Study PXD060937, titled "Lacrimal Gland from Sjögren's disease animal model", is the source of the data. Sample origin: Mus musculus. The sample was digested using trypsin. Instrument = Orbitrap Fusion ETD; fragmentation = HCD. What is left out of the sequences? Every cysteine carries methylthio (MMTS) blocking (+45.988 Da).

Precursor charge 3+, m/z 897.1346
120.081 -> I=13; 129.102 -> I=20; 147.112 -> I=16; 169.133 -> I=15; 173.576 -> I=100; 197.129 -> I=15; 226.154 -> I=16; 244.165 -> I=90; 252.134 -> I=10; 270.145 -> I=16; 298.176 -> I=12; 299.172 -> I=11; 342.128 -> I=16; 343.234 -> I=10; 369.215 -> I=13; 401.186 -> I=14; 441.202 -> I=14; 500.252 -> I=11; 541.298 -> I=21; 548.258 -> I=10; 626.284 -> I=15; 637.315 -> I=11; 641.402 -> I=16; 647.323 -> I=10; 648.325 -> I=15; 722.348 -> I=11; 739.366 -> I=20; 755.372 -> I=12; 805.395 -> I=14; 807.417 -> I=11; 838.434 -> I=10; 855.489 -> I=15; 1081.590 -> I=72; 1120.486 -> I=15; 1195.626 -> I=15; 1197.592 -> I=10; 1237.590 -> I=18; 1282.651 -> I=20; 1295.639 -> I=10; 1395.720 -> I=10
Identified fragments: 147.112 y1, 244.165 y2, 343.234 y3, 641.402 y6, 855.489 y8, 1081.590 y10, 541.298 y10²⁺, 1195.626 y11, 1282.651 y12, 197.129 b2, 298.176 b3, 369.215 b4, 500.252 b5, 647.323 b6, 129.102 y1-H2O, 226.154 y2-H2O, 739.366 b14-NH3²⁺, 169.133 a2, 252.134 int PTA-H2O, 270.145 int PTA, 299.172 int ANL, 342.128 int PED, 401.186 int PTAM, 548.258 int PTAMF, 120.081 Imm-F
Peptide call: VPTAMFSGLKDFLSNPEDVANLVPK
Posterior probability: 99%
Monoisotopic mass: 2688.3833 Da; Error: -0.5 ppm; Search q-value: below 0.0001; Observed mass: 2688.382 Da; Order not shown by the fragments: V1-P2, S7-L13, P16-E17, D18-V19, A20-L22